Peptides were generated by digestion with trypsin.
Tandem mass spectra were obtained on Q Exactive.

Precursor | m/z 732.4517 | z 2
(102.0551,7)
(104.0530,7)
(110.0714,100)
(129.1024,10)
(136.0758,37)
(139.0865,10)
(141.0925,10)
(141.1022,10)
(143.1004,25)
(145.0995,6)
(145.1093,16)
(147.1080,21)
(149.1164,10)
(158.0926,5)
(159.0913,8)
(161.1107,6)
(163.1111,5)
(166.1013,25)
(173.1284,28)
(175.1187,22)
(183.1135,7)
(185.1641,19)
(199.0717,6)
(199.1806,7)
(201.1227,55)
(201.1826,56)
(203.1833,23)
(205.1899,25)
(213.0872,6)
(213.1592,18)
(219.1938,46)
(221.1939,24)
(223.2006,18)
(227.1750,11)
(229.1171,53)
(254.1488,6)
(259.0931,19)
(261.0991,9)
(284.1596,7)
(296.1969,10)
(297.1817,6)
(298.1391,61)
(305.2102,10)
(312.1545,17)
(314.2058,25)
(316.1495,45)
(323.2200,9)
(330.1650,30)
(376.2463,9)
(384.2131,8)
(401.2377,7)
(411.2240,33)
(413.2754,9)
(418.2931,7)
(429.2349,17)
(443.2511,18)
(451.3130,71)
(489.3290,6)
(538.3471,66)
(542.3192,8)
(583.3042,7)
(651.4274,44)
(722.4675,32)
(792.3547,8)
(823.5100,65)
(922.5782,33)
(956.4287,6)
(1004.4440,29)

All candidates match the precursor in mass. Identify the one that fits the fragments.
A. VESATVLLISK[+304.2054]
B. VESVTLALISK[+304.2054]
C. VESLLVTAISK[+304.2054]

C

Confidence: near certain
Peak labels: {"y1+": 451.31, "y2+": 538.35, "y3+": 651.43, "y4+": 722.47, "y5+": 823.51, "y6+": 922.58, "b2+": 229.12, "b3+": 316.15, "b4+": 429.23, "b5+": 542.32, "b3-H2O+": 298.14, "b4-H2O+": 411.22, "a2+": 201.12, "a4+": 401.24, "internal SLL-H2O": 296.20, "internal ESL-H2O": 312.15, "internal SLL": 314.21, "internal ESL": 330.17, "internal SLLV": 413.28, "internal ESLL": 443.25, "immonium E": 102.06, "tag ion": 305.21}